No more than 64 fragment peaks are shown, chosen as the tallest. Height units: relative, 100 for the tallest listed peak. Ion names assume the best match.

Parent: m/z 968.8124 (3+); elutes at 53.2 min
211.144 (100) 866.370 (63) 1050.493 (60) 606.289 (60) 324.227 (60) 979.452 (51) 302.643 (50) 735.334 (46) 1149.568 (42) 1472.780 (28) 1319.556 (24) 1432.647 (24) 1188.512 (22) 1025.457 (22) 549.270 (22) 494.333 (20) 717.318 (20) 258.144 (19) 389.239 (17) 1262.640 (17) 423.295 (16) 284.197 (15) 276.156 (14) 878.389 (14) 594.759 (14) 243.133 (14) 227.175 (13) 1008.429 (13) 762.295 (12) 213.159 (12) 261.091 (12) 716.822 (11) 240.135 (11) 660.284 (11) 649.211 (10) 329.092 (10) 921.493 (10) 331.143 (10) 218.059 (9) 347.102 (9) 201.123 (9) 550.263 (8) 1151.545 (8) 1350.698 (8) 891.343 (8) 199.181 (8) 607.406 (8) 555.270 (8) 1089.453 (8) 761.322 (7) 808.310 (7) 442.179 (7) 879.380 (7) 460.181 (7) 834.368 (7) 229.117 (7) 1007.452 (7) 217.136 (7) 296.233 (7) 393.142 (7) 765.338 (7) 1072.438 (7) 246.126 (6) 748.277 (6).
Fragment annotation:
276.156  y2 +EK
389.239  y3 +L
549.270  y4 +C[+57.0215]
606.289  y5 +G
735.334  y6 +E
866.370  y7 +M
979.452  y8 +I
1050.493  y9 +A
1149.568  y10 +V
1262.640  y11 +I
1472.780  y13 +PL
201.123  b2 +VT
258.144  b3 +G
878.389  b8
1025.457  b9 +F
1188.512  b10 +Y
1319.556  b11 +M
1432.647  b12 +L
717.318  y6-H2O
240.135  b3-H2O
748.277  b7-NH3
1007.452  b9-H2O
1008.429  b9-NH3
199.181  LI-CO internal
211.144  LP internal
213.159  IV internal
218.059  GC[+57.0215] internal
227.175  LI internal
243.133  LE internal
261.091  ME internal
284.197  IVA internal
324.227  LPL internal
329.092  EGC[+57.0215]-H2O internal
331.143  GC[+57.0215]L internal
347.102  EGC[+57.0215] internal
393.142  DNY internal
423.295  PLIV internal
442.179  FYM internal
494.333  PLIVA internal
Plausible peptides:
1. VTGDDNYLFYMLPLIVAIMEGC[+57.0215]LEK (99%)
Elemental formula: C132H206N28O39S3; Explained intensity: 79%; Bonds covered: 17 of 24; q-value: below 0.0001; From protein: Non lysosomal glucosylceramidase (EmuJ_000876700, A0A068YFZ6); Organism: Echinococcus multilocularis; Measured neutral mass: 2903.415 Da; Residues the ladder does not order: V1-T2, D4-L8, P13-L14, E24-K25

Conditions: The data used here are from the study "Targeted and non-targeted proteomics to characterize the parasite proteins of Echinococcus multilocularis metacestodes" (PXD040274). The sample material stems from Echinococcus multilocularis. Vesicle tissue lysed in 8 M urea, reduced, alkylated, short SDS-PAGE, lane cut into five slices, in-gel trypsin digestion; nanoLC C18 40-min gradient on Q Exactive, data-dependent top-10 label-free acquisition. Experimental condition: material: metacestode vesicle tissue; method: nanoLC C18, Q Exactive, data-dependent label-free. Cleaved with trypsin. The experiment used HCD for fragmentation.